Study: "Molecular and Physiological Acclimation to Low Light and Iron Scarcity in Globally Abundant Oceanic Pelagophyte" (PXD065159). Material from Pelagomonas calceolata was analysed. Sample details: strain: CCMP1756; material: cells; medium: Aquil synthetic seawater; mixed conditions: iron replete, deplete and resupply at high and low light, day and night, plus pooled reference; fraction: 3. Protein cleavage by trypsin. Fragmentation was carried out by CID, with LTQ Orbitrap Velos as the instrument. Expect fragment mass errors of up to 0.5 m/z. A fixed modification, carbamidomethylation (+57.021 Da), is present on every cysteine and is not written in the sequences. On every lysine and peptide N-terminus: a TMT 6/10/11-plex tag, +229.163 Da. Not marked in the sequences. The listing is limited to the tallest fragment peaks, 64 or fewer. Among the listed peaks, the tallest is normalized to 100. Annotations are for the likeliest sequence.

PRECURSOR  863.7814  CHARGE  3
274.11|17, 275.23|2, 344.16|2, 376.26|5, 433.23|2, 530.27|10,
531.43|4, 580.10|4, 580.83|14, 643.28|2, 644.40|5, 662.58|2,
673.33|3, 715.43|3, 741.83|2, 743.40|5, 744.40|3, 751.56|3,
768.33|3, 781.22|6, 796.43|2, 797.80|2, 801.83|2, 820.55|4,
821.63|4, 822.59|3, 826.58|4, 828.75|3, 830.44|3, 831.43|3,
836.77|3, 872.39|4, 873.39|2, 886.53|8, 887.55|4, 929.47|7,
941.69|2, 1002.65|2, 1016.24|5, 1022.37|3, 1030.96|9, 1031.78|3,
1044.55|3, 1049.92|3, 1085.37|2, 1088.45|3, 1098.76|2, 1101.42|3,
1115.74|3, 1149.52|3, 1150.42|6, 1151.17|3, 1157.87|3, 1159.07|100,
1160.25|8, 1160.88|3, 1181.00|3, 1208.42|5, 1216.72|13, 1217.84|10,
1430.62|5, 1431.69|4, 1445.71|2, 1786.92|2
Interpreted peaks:
mz,ion
274.11,y2
344.16,b1
530.27,b3
531.43,b3 isotope
580.83,y9^2
644.40,b4
673.33,y11^2
743.40,b5
744.40,b5 isotope
751.56,b12^2
872.39,b6
873.39,b6 isotope
929.47,b7
1016.24,b15^2
1030.96,y17^2
1044.55,b16^2
1149.52,b18-18^2
1159.07,b18^2
1216.72,a9
1430.62,b11
1431.69,b11 isotope
ID: NADNVEGWEADAATKGLDVR 0.99
Precursor mass error: -0.5 ppm; Backbone bonds with an ion: 12 of 19; Protein match: UMP/CMP kinase (PECAL_5P09200, A0A8J2X5M5); Protein positions: 117-136; Species: Pelagomonas calceolata; Order not fixed by the main ion series: A2-D3, W8-E9, A10-D11, A13-K15, L17-D18, V19-R20